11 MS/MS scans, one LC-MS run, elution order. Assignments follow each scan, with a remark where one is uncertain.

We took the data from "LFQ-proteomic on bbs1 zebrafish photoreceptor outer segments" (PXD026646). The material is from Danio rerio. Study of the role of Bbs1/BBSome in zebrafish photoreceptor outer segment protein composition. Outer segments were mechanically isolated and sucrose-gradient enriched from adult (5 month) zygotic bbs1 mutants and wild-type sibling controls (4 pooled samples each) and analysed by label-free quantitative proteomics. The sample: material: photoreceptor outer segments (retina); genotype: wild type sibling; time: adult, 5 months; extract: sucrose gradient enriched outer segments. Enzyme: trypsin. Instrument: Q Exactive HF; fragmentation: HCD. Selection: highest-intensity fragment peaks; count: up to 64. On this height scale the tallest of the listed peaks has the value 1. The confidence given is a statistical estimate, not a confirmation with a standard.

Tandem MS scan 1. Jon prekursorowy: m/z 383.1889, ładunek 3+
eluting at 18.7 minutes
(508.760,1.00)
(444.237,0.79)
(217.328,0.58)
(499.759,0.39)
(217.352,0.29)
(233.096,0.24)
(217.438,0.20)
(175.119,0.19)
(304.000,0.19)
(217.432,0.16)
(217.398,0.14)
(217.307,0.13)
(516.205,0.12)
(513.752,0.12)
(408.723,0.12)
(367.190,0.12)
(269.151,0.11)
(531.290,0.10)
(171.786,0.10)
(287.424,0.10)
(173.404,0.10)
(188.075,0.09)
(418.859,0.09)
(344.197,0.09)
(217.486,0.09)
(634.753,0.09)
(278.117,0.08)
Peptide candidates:
1. MEAERENIR (prob. 99%)
Modifications: none | Calculated mass: 1146.5452 Da | Protein's organism: Danio rerio | Observed mass: 1146.545 Da | Residues the ladder does not order: E6-I8
Peaks accounted for:
(508.760,1.00) "y8^2"
(444.237,0.79) "y7^2"
(217.328,0.58) "unassigned"
(499.759,0.39) "y8-H2O^2"
(217.352,0.29) "unassigned"
(233.096,0.24) "a2"
(217.438,0.20) "unassigned"
(175.119,0.19) "y1"
(304.000,0.19) "unassigned"
(217.432,0.16) "unassigned"
(217.398,0.14) "unassigned"
(217.307,0.13) "unassigned"
(516.205,0.12) "unassigned"
(513.752,0.12) "unassigned"
(408.723,0.12) "y6^2"
(367.190,0.12) "unassigned"
(269.151,0.11) "unassigned"
(531.290,0.10) "y4"
(171.786,0.10) "unassigned"
(287.424,0.10) "unassigned"
(173.404,0.10) "unassigned"
(188.075,0.09) "unassigned"
(418.859,0.09) "unassigned"
(344.197,0.09) "y5^2"
(217.486,0.09) "unassigned"
(634.753,0.09) "unassigned"
(278.117,0.08) "unassigned"

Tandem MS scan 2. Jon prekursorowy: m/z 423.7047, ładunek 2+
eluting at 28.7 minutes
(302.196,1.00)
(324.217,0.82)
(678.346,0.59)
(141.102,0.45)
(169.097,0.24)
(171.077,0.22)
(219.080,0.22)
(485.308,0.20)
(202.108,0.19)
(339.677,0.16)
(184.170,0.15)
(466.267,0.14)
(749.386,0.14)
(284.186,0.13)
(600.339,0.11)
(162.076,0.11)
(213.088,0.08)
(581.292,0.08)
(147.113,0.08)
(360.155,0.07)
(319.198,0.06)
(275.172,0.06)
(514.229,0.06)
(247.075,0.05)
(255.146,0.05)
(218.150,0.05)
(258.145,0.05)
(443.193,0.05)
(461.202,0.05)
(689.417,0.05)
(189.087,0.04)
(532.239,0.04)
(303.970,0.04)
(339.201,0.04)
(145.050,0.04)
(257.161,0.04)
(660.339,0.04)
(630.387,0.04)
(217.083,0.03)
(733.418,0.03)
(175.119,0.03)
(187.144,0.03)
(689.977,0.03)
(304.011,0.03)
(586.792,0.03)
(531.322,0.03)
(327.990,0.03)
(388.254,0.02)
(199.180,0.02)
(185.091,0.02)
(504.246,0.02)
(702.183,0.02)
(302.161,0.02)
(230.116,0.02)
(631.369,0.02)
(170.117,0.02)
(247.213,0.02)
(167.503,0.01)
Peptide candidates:
1. DMDPIQK (prob. 90%)
Modifications: none | Calculated mass: 845.3953 Da | Protein's organism: Danio rerio | Observed mass: 845.395 Da | Residues the ladder does not order: D1-M2
Peaks accounted for:
(302.196,1.00) "unassigned"
(324.217,0.82) "unassigned"
(678.346,0.59) "unassigned"
(141.102,0.45) "unassigned"
(169.097,0.24) "unassigned"
(171.077,0.22) "unassigned"
(219.080,0.22) "a2"
(485.308,0.20) "y4"
(202.108,0.19) "unassigned"
(339.677,0.16) "unassigned"
(184.170,0.15) "unassigned"
(466.267,0.14) "unassigned"
(749.386,0.14) "unassigned"
(284.186,0.13) "unassigned"
(600.339,0.11) "y5"
(162.076,0.11) "unassigned"
(213.088,0.08) "unassigned"
(581.292,0.08) "unassigned"
(147.113,0.08) "y1"
(360.155,0.07) "unassigned"
(319.198,0.06) "unassigned"
(275.172,0.06) "y2"
(514.229,0.06) "unassigned"
(247.075,0.05) "b2"
(255.146,0.05) "unassigned"
(218.150,0.05) "unassigned"
(258.145,0.05) "y2-NH3"
(443.193,0.05) "unassigned"
(461.202,0.05) "unassigned"
(689.417,0.05) "unassigned"
(189.087,0.04) "unassigned"
(532.239,0.04) "unassigned"
(303.970,0.04) "unassigned"
(339.201,0.04) "unassigned"
(145.050,0.04) "unassigned"
(257.161,0.04) "y2-H2O"
(660.339,0.04) "unassigned"
(630.387,0.04) "unassigned"
(217.083,0.03) "unassigned"
(733.418,0.03) "unassigned"
(175.119,0.03) "unassigned"
(187.144,0.03) "unassigned"
(689.977,0.03) "unassigned"
(304.011,0.03) "unassigned"
(586.792,0.03) "unassigned"
(531.322,0.03) "unassigned"
(327.990,0.03) "unassigned"
(388.254,0.02) "y3"
(199.180,0.02) "unassigned"
(185.091,0.02) "unassigned"
(504.246,0.02) "unassigned"
(702.183,0.02) "unassigned"
(302.161,0.02) "unassigned"
(230.116,0.02) "unassigned"
(631.369,0.02) "unassigned"
(170.117,0.02) "unassigned"
(247.213,0.02) "unassigned"
(167.503,0.01) "unassigned"

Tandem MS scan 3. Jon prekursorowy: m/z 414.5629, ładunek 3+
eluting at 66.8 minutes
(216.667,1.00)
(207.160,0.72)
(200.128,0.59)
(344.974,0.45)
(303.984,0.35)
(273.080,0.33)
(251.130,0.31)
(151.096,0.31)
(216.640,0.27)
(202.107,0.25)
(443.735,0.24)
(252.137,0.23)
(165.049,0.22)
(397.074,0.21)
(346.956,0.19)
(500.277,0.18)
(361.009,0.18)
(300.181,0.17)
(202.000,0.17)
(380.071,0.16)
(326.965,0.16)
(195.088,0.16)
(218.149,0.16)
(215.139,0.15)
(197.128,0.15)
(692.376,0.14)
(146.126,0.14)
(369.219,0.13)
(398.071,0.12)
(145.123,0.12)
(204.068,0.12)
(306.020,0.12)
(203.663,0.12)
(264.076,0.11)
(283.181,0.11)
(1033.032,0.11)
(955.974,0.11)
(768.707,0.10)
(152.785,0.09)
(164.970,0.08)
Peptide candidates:
1. ELLGHMMIVAK (prob. 90%)
Modifications: none | Calculated mass: 1240.6672 Da | Protein's organism: Danio rerio | Observed mass: 1240.667 Da | Residues the ladder does not order: E1-L2, G4-H5, M6-V9, A10-K11
Peaks accounted for:
(216.667,1.00) "unassigned"
(207.160,0.72) "unassigned"
(200.128,0.59) "unassigned"
(344.974,0.45) "unassigned"
(303.984,0.35) "unassigned"
(273.080,0.33) "unassigned"
(251.130,0.31) "unassigned"
(151.096,0.31) "unassigned"
(216.640,0.27) "unassigned"
(202.107,0.25) "unassigned"
(443.735,0.24) "y8^2"
(252.137,0.23) "unassigned"
(165.049,0.22) "unassigned"
(397.074,0.21) "unassigned"
(346.956,0.19) "unassigned"
(500.277,0.18) "y9^2"
(361.009,0.18) "unassigned"
(300.181,0.17) "unassigned"
(202.000,0.17) "unassigned"
(380.071,0.16) "unassigned"
(326.965,0.16) "unassigned"
(195.088,0.16) "unassigned"
(218.149,0.16) "y2"
(215.139,0.15) "a2"
(197.128,0.15) "unassigned"
(692.376,0.14) "y6"
(146.126,0.14) "unassigned"
(369.219,0.13) "unassigned"
(398.071,0.12) "unassigned"
(145.123,0.12) "unassigned"
(204.068,0.12) "unassigned"
(306.020,0.12) "unassigned"
(203.663,0.12) "unassigned"
(264.076,0.11) "unassigned"
(283.181,0.11) "unassigned"
(1033.032,0.11) "unassigned"
(955.974,0.11) "unassigned"
(768.707,0.10) "unassigned"
(152.785,0.09) "unassigned"
(164.970,0.08) "unassigned"

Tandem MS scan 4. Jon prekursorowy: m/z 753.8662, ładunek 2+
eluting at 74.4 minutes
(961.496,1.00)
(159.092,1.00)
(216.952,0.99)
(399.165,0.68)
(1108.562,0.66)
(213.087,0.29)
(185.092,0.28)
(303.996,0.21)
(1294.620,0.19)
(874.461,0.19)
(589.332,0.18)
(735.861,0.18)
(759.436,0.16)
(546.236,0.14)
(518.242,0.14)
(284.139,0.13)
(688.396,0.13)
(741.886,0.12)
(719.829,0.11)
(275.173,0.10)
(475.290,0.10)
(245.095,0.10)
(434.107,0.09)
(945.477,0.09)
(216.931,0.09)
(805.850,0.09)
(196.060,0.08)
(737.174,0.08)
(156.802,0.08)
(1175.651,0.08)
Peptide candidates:
1. DPWFSDAVNTVQK (prob. 99%)
Modifications: none | Calculated mass: 1505.7151 Da | Protein's organism: Danio rerio | Observed mass: 1505.718 Da | Residues the ladder does not order: D1-P2, T10-V11, Q12-K13
Peaks accounted for:
(961.496,1.00) "y9"
(159.092,1.00) "Imm-W"
(216.952,0.99) "unassigned"
(399.165,0.68) "b3"
(1108.562,0.66) "y10"
(213.087,0.29) "b2"
(185.092,0.28) "a2"
(303.996,0.21) "unassigned"
(1294.620,0.19) "unassigned"
(874.461,0.19) "y8"
(589.332,0.18) "y5"
(735.861,0.18) "unassigned"
(759.436,0.16) "y7"
(546.236,0.14) "b4"
(518.242,0.14) "a4"
(284.139,0.13) "PW internal"
(688.396,0.13) "y6"
(741.886,0.12) "unassigned"
(719.829,0.11) "unassigned"
(275.173,0.10) "y2"
(475.290,0.10) "y4"
(245.095,0.10) "unassigned"
(434.107,0.09) "unassigned"
(945.477,0.09) "unassigned"
(216.931,0.09) "unassigned"
(805.850,0.09) "unassigned"
(196.060,0.08) "unassigned"
(737.174,0.08) "unassigned"
(156.802,0.08) "unassigned"
(1175.651,0.08) "unassigned"

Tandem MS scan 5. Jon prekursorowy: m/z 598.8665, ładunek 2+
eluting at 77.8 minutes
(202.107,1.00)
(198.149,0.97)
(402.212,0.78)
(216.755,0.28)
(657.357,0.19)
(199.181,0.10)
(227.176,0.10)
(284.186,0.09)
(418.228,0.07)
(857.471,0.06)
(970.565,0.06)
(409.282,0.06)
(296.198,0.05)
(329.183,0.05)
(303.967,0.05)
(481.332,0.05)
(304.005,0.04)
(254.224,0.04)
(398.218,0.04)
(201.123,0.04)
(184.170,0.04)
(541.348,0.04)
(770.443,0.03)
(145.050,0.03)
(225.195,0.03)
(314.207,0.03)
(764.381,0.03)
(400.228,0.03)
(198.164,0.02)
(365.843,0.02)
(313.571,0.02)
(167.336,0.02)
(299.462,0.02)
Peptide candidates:
1. LLLSLPAAPSSK (prob. 90%)
Modifications: none | Calculated mass: 1195.7176 Da | Protein's organism: Danio rerio | Observed mass: 1195.718 Da | Residues the ladder does not order: P6-A8, P9-K12
Peaks accounted for:
(202.107,1.00) "unassigned"
(198.149,0.97) "unassigned"
(402.212,0.78) "unassigned"
(216.755,0.28) "unassigned"
(657.357,0.19) "y7"
(199.181,0.10) "a2"
(227.176,0.10) "b2"
(284.186,0.09) "unassigned"
(418.228,0.07) "y4"
(857.471,0.06) "y9"
(970.565,0.06) "y10"
(409.282,0.06) "b4-H2O"
(296.198,0.05) "unassigned"
(329.183,0.05) "y7^2"
(303.967,0.05) "unassigned"
(481.332,0.05) "unassigned"
(304.005,0.04) "unassigned"
(254.224,0.04) "unassigned"
(398.218,0.04) "unassigned"
(201.123,0.04) "unassigned"
(184.170,0.04) "unassigned"
(541.348,0.04) "unassigned"
(770.443,0.03) "y8"
(145.050,0.03) "unassigned"
(225.195,0.03) "unassigned"
(314.207,0.03) "unassigned"
(764.381,0.03) "unassigned"
(400.228,0.03) "unassigned"
(198.164,0.02) "unassigned"
(365.843,0.02) "unassigned"
(313.571,0.02) "unassigned"
(167.336,0.02) "unassigned"
(299.462,0.02) "unassigned"

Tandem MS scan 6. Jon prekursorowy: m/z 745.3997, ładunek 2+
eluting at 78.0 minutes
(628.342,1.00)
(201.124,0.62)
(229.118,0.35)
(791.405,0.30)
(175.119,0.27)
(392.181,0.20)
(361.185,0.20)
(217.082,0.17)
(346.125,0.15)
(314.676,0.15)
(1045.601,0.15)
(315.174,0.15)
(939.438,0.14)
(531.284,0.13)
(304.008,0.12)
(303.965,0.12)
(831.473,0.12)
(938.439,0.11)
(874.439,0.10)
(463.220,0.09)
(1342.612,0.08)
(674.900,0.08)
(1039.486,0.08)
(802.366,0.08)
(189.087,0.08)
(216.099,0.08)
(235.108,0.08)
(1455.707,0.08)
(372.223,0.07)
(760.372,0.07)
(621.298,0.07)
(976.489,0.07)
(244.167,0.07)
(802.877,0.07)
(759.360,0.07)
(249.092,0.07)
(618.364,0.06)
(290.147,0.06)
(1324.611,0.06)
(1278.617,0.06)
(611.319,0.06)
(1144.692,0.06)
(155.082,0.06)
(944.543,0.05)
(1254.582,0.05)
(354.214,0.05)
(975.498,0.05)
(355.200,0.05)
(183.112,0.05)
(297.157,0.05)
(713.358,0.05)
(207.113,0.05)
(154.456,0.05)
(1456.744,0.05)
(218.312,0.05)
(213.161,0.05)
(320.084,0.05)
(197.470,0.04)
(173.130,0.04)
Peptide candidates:
1. SEEVTLNVFVQPK (prob. 90%)
Modifications: none | Calculated mass: 1488.7824 Da | Protein's organism: Danio rerio | Observed mass: 1488.785 Da | Residues the ladder does not order: S1-E2, N7-V8, F9-V10, P12-K13
Peaks accounted for:
(628.342,1.00) "unassigned"
(201.124,0.62) "unassigned"
(229.118,0.35) "unassigned"
(791.405,0.30) "unassigned"
(175.119,0.27) "unassigned"
(392.181,0.20) "unassigned"
(361.185,0.20) "unassigned"
(217.082,0.17) "b2"
(346.125,0.15) "b3"
(314.676,0.15) "unassigned"
(1045.601,0.15) "y9"
(315.174,0.15) "unassigned"
(939.438,0.14) "unassigned"
(531.284,0.13) "unassigned"
(304.008,0.12) "unassigned"
(303.965,0.12) "unassigned"
(831.473,0.12) "y7"
(938.439,0.11) "unassigned"
(874.439,0.10) "unassigned"
(463.220,0.09) "unassigned"
(1342.612,0.08) "unassigned"
(674.900,0.08) "unassigned"
(1039.486,0.08) "unassigned"
(802.366,0.08) "unassigned"
(189.087,0.08) "a2"
(216.099,0.08) "unassigned"
(235.108,0.08) "unassigned"
(1455.707,0.08) "unassigned"
(372.223,0.07) "y3"
(760.372,0.07) "unassigned"
(621.298,0.07) "unassigned"
(976.489,0.07) "unassigned"
(244.167,0.07) "y2"
(802.877,0.07) "unassigned"
(759.360,0.07) "unassigned"
(249.092,0.07) "unassigned"
(618.364,0.06) "y5"
(290.147,0.06) "unassigned"
(1324.611,0.06) "unassigned"
(1278.617,0.06) "unassigned"
(611.319,0.06) "unassigned"
(1144.692,0.06) "y10"
(155.082,0.06) "unassigned"
(944.543,0.05) "y8"
(1254.582,0.05) "unassigned"
(354.214,0.05) "y3-H2O"
(975.498,0.05) "unassigned"
(355.200,0.05) "y3-NH3"
(183.112,0.05) "unassigned"
(297.157,0.05) "unassigned"
(713.358,0.05) "unassigned"
(207.113,0.05) "unassigned"
(154.456,0.05) "unassigned"
(1456.744,0.05) "unassigned"
(218.312,0.05) "unassigned"
(213.161,0.05) "unassigned"
(320.084,0.05) "unassigned"
(197.470,0.04) "unassigned"
(173.130,0.04) "unassigned"
Apparently also in the isolation window: DLYANTVLSGGTTM(+15.99)YPGIADR [z=3] - 175.12 is y1 | 229.12 is b2 | 290.15 is y2 | 361.19 is y3 | 392.18 is b3 | 463.22 is b4 | 628.34 is y6 | 791.41 is y7 | 938.44 is y8 | 1039.49 is y9 | 1254.58 is y12

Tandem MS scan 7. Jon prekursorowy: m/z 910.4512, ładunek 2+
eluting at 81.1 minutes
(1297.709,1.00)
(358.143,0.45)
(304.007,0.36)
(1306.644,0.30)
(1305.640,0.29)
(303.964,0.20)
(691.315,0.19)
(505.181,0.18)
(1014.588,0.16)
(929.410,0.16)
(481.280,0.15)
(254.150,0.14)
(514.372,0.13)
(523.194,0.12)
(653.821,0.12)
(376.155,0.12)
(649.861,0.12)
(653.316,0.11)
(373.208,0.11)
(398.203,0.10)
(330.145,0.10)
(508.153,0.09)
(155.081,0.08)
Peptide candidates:
1. EM(+15.99)VM(+15.99)PGEDTAVNLILR (prob. 90%)
Modifications: oxidation on M2 and oxidation on M4 | Calculated mass: 1818.8856 Da | Protein's organism: Danio rerio | Observed mass: 1818.888 Da | Residues the ladder does not order: E1-V3, P5-E7, D8-N12, L13-R16
Peaks accounted for:
(1297.709,1.00) "y12"
(358.143,0.45) "b3-H2O"
(304.007,0.36) "unassigned"
(1306.644,0.30) "unassigned"
(1305.640,0.29) "unassigned"
(303.964,0.20) "unassigned"
(691.315,0.19) "unassigned"
(505.181,0.18) "b4-H2O"
(1014.588,0.16) "y9"
(929.410,0.16) "unassigned"
(481.280,0.15) "unassigned"
(254.150,0.14) "unassigned"
(514.372,0.13) "y4"
(523.194,0.12) "b4"
(653.821,0.12) "unassigned"
(376.155,0.12) "b3"
(649.861,0.12) "unassigned"
(653.316,0.11) "unassigned"
(373.208,0.11) "unassigned"
(398.203,0.10) "unassigned"
(330.145,0.10) "unassigned"
(508.153,0.09) "unassigned"
(155.081,0.08) "PG internal"

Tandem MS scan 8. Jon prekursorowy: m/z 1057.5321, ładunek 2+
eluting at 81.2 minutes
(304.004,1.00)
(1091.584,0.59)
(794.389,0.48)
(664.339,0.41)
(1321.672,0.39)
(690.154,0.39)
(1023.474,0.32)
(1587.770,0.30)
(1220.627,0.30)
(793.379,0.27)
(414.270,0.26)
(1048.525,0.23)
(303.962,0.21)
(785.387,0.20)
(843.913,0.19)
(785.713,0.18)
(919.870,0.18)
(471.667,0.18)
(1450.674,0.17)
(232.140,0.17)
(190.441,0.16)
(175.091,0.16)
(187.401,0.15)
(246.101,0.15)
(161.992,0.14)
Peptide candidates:
1. GAALDVHETEPFSFAQGPLK (prob. 90%)
Modifications: none | Calculated mass: 2113.0480 Da | Protein's organism: Danio rerio | Observed mass: 2113.050 Da | Residues the ladder does not order: G1-V6, P11-Q16, G17-K20
Peaks accounted for:
(304.004,1.00) "unassigned"
(1091.584,0.59) "y10"
(794.389,0.48) "y14^2"
(664.339,0.41) "b7"
(1321.672,0.39) "y12"
(690.154,0.39) "unassigned"
(1023.474,0.32) "b10"
(1587.770,0.30) "y14"
(1220.627,0.30) "y11"
(793.379,0.27) "b8"
(414.270,0.26) "y4"
(1048.525,0.23) "p-H2O^2"
(303.962,0.21) "unassigned"
(785.387,0.20) "y14-H2O^2"
(843.913,0.19) "unassigned"
(785.713,0.18) "unassigned"
(919.870,0.18) "unassigned"
(471.667,0.18) "unassigned"
(1450.674,0.17) "unassigned"
(232.140,0.17) "unassigned"
(190.441,0.16) "unassigned"
(175.091,0.16) "unassigned"
(187.401,0.15) "unassigned"
(246.101,0.15) "unassigned"
(161.992,0.14) "unassigned"

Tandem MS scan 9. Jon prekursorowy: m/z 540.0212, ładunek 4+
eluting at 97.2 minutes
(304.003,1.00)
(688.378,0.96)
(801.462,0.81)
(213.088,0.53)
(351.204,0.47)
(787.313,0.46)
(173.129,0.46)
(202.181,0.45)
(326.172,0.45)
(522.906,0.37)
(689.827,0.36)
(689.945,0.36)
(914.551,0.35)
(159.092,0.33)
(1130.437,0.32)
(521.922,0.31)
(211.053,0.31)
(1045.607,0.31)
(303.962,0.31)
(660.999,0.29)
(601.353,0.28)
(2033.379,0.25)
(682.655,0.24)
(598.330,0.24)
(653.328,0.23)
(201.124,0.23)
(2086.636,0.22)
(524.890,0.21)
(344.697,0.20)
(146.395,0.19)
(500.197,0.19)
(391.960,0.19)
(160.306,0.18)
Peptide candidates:
1. ISGWTHAM(+15.99)PDMIISHLFGK (prob. 70%)
2. ISGWTHAMPDM(+15.99)IISHLFGK (prob. 15%)
Same sequence; the site is what is uncertain.
Protein's organism: Danio rerio | Observed mass: 2156.056 Da
Peaks accounted for (top candidate):
(304.003,1.00) "unassigned"
(688.378,0.96) "y6"
(801.462,0.81) "y7"
(213.088,0.53) "unassigned"
(351.204,0.47) "y3"
(787.313,0.46) "unassigned"
(173.129,0.46) "a2"
(202.181,0.45) "unassigned"
(326.172,0.45) "unassigned"
(522.906,0.37) "unassigned"
(689.827,0.36) "unassigned"
(689.945,0.36) "unassigned"
(914.551,0.35) "y8"
(159.092,0.33) "Imm-W"
(1130.437,0.32) "unassigned"
(521.922,0.31) "unassigned"
(211.053,0.31) "unassigned"
(1045.607,0.31) "y9"
(303.962,0.31) "unassigned"
(660.999,0.29) "unassigned"
(601.353,0.28) "y5"
(2033.379,0.25) "unassigned"
(682.655,0.24) "unassigned"
(598.330,0.24) "unassigned"
(653.328,0.23) "unassigned"
(201.124,0.23) "b2"
(2086.636,0.22) "unassigned"
(524.890,0.21) "unassigned"
(344.697,0.20) "y6^2"
(146.395,0.19) "unassigned"
(500.197,0.19) "unassigned"
(391.960,0.19) "unassigned"
(160.306,0.18) "unassigned"

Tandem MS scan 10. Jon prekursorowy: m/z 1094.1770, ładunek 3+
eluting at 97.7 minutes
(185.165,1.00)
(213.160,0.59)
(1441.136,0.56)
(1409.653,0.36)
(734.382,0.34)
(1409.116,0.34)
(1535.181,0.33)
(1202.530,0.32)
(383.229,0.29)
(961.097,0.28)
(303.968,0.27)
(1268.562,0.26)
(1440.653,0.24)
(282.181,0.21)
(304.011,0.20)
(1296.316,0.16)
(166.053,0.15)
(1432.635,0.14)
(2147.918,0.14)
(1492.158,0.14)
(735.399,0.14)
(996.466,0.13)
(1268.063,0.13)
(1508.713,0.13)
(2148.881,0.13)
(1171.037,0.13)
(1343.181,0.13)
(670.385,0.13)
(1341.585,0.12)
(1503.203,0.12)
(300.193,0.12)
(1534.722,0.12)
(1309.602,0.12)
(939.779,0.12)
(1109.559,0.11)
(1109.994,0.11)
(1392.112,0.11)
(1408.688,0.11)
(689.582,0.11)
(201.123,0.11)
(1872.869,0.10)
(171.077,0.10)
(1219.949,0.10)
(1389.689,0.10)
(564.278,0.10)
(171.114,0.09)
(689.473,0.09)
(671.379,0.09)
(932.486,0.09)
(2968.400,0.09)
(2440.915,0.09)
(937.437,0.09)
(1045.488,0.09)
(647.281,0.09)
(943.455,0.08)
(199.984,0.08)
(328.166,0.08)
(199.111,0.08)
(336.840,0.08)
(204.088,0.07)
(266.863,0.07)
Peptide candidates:
1. VISTPTFMWETDYHYHYIFDGIGNM(+15.99)VK (prob. 90%)
Modifications: oxidation on M25 | Calculated mass: 3279.5045 Da | Protein's organism: Danio rerio | Observed mass: 3279.509 Da | Residues the ladder does not order: V1-I2, W9-D12, Y13-Y17, F19-D20, G21-I22, G23-K27
Peaks accounted for:
(185.165,1.00) "a2"
(213.160,0.59) "b2"
(1441.136,0.56) "unassigned"
(1409.653,0.36) "unassigned"
(734.382,0.34) "y7"
(1409.116,0.34) "unassigned"
(1535.181,0.33) "unassigned"
(1202.530,0.32) "y19^2"
(383.229,0.29) "b4-H2O"
(961.097,0.28) "unassigned"
(303.968,0.27) "unassigned"
(1268.562,0.26) "y20^2 isotope"
(1440.653,0.24) "y23^2"
(282.181,0.21) "b3-H2O"
(304.011,0.20) "unassigned"
(1296.316,0.16) "unassigned"
(166.053,0.15) "unassigned"
(1432.635,0.14) "unassigned"
(2147.918,0.14) "unassigned"
(1492.158,0.14) "unassigned"
(735.399,0.14) "unassigned"
(996.466,0.13) "y9"
(1268.063,0.13) "y20^2"
(1508.713,0.13) "unassigned"
(2148.881,0.13) "unassigned"
(1171.037,0.13) "unassigned"
(1343.181,0.13) "unassigned"
(670.385,0.13) "y7-CH4SO"
(1341.585,0.12) "y21^2"
(1503.203,0.12) "unassigned"
(300.193,0.12) "b3"
(1534.722,0.12) "unassigned"
(1309.602,0.12) "unassigned"
(939.779,0.12) "unassigned"
(1109.559,0.11) "y10"
(1109.994,0.11) "unassigned"
(1392.112,0.11) "y22^2"
(1408.688,0.11) "unassigned"
(689.582,0.11) "unassigned"
(201.123,0.11) "unassigned"
(1872.869,0.10) "y15"
(171.077,0.10) "unassigned"
(1219.949,0.10) "unassigned"
(1389.689,0.10) "unassigned"
(564.278,0.10) "y5"
(171.114,0.09) "unassigned"
(689.473,0.09) "unassigned"
(671.379,0.09) "unassigned"
(932.486,0.09) "y9-CH4SO"
(2968.400,0.09) "unassigned"
(2440.915,0.09) "unassigned"
(937.437,0.09) "unassigned"
(1045.488,0.09) "unassigned"
(647.281,0.09) "unassigned"
(943.455,0.08) "unassigned"
(199.984,0.08) "unassigned"
(328.166,0.08) "unassigned"
(199.111,0.08) "unassigned"
(336.840,0.08) "unassigned"
(204.088,0.07) "unassigned"
(266.863,0.07) "unassigned"

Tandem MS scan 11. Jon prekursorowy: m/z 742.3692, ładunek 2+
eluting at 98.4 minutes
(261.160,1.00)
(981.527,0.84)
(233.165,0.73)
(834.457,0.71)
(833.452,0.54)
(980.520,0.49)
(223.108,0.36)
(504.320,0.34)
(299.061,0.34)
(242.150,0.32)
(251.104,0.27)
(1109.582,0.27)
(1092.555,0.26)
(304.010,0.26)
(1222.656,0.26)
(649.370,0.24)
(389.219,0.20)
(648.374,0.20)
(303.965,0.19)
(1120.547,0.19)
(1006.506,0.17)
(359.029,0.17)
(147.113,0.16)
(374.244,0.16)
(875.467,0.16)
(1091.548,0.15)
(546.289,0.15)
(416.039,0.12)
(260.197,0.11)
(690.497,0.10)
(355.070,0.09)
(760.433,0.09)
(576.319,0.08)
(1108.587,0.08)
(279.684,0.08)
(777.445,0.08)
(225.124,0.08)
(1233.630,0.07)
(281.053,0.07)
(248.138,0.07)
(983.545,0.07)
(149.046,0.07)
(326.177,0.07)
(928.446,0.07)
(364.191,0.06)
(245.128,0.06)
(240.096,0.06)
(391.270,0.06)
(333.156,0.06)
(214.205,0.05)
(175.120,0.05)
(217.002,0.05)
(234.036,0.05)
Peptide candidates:
1. SYLNMDAIMNAIK (prob. 99%)
Modifications: none | Calculated mass: 1482.7211 Da | Protein's organism: Danio rerio | Observed mass: 1482.724 Da | Residues the ladder does not order: S1-Y2, A7-I8, M9-A11
Peaks accounted for:
(261.160,1.00) "unassigned"
(981.527,0.84) "unassigned"
(233.165,0.73) "unassigned"
(834.457,0.71) "unassigned"
(833.452,0.54) "unassigned"
(980.520,0.49) "unassigned"
(223.108,0.36) "a2"
(504.320,0.34) "unassigned"
(299.061,0.34) "unassigned"
(242.150,0.32) "unassigned"
(251.104,0.27) "b2"
(1109.582,0.27) "unassigned"
(1092.555,0.26) "unassigned"
(304.010,0.26) "unassigned"
(1222.656,0.26) "unassigned"
(649.370,0.24) "unassigned"
(389.219,0.20) "unassigned"
(648.374,0.20) "unassigned"
(303.965,0.19) "unassigned"
(1120.547,0.19) "y10"
(1006.506,0.17) "y9"
(359.029,0.17) "unassigned"
(147.113,0.16) "y1"
(374.244,0.16) "unassigned"
(875.467,0.16) "y8"
(1091.548,0.15) "unassigned"
(546.289,0.15) "unassigned"
(416.039,0.12) "unassigned"
(260.197,0.11) "y2"
(690.497,0.10) "unassigned"
(355.070,0.09) "unassigned"
(760.433,0.09) "y7"
(576.319,0.08) "y5"
(1108.587,0.08) "unassigned"
(279.684,0.08) "unassigned"
(777.445,0.08) "unassigned"
(225.124,0.08) "unassigned"
(1233.630,0.07) "y11"
(281.053,0.07) "unassigned"
(248.138,0.07) "unassigned"
(983.545,0.07) "unassigned"
(149.046,0.07) "unassigned"
(326.177,0.07) "unassigned"
(928.446,0.07) "unassigned"
(364.191,0.06) "b3"
(245.128,0.06) "unassigned"
(240.096,0.06) "unassigned"
(391.270,0.06) "unassigned"
(333.156,0.06) "unassigned"
(214.205,0.05) "unassigned"
(175.120,0.05) "unassigned"
(217.002,0.05) "unassigned"
(234.036,0.05) "unassigned"